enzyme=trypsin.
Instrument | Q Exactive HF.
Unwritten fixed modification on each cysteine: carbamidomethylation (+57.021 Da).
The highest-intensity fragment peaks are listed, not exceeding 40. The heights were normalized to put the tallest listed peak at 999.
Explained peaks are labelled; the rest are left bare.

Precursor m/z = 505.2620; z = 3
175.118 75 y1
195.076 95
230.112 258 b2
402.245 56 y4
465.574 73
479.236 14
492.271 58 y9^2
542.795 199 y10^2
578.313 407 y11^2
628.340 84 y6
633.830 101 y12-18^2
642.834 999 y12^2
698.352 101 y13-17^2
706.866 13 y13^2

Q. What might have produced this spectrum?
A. TQEATARQPEVAGR (confidence 0.99)

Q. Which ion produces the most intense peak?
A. m/z 642.834 corresponds to y12^2, i.e. the last 12 residues (EATARQPEVAGR), charge 2+.

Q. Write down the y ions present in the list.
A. y1, y4, y6, y9, y10, y11, y12 and y13.

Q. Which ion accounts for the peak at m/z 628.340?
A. The peak at m/z 628.340 belongs to y6, i.e. the last 6 residues (PEVAGR), charge 1+.

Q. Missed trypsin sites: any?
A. 1, located after R7.